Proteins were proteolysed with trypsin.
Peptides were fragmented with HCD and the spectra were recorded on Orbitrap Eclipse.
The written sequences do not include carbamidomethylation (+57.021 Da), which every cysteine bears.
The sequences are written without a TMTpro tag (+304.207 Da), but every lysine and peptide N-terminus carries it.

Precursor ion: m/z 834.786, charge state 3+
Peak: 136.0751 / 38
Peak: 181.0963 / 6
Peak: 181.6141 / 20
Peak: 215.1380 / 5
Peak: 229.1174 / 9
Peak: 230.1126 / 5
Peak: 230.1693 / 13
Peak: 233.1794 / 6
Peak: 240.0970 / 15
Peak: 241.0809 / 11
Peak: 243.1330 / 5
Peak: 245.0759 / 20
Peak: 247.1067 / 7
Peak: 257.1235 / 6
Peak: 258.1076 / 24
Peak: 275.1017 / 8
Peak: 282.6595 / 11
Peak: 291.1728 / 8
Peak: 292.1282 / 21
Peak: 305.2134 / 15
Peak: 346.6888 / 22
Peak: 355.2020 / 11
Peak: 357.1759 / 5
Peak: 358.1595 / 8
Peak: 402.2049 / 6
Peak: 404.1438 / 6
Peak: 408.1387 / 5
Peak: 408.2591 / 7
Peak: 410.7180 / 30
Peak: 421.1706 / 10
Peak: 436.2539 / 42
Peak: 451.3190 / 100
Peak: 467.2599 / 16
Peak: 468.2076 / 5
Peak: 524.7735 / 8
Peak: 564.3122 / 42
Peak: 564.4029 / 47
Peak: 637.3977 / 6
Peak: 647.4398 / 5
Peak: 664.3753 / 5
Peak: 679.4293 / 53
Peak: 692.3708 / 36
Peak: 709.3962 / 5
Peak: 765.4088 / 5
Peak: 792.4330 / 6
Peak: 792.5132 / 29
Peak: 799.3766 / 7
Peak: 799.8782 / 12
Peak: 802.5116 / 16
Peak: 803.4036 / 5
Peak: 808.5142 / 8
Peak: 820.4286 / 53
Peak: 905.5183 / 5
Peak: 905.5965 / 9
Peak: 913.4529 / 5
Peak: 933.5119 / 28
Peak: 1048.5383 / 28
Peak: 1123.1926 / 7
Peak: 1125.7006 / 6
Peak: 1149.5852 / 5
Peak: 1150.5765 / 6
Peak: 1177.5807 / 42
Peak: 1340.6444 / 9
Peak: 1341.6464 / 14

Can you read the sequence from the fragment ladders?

For precursor m/z 834.786 and charge 3+: neutral mass 2501.336 Da.

Starting from water plus a proton (19.018), the y series reads from the C-terminus:
y1 451.3190: +432.3012 = K(+304.21)
y2 564.4029: +113.0839 = L/I
y3 679.4293: +115.0264 = D
y4 792.5132: +113.0839 = L/I
y5 905.5965: +113.0833 = L/I
Between the last y ion and the whole peptide (MH+): 1596.75 = a gap, not read here

Beginning at a proton (1.007), read the b ions from the N-terminus:
b1 436.2539: +435.2466 = M with the terminal +304.21
b2 564.3122: +128.0583 = Q
b3 692.3708: +128.0586 = Q
b4 820.4286: +128.0578 = Q
b5 933.5119: +113.0833 = L/I
b6 1048.5383: +115.0264 = D
b7 1177.5807: +129.0424 = E
b8 1340.6444: +163.0637 = Y

b 1340.6444 plus y 905.5965 differs from the neutral mass plus two protons by 257.11 = a gap, perhaps A + W, or E + Q

These steps get as far as MQQQLDEY[gap 257.11]LLDLK, leaving the gaps open. Mass does not tell L from I, so L stands for either.

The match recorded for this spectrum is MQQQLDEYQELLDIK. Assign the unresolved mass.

The gap of 257.11 is QE, calculated 257.101.
The peptide's calculated mass is 2501.333 Da.

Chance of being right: 0.99
Fragment matches: imm Y (136.08), int. EL-CO (215.14), int. LD (229.12), int. QE-CO (230.11), int. QE-H2O (240.10), int. EL (243.13), int. DE (245.08), int. QQ (257.12), int. QE (258.11), int. YQ (292.13), tag ion (305.21), int. QLD (357.18), int. LDE (358.16), int. DEY (408.14), a1 (408.26), int. EYQ (421.17), b1 (436.25), y1 (451.32), b2 (564.31), y2 (564.40), a3 (664.38), y3 (679.43), b3 (692.37), a4 (792.43), y4 (792.51), b4-NH3 (803.40), b4 (820.43), a5 (905.52), y5 (905.60), b5 (933.51), b6 (1048.54), a7 (1149.59), b7 (1177.58), b8 (1340.64), b8 isotope (1341.65)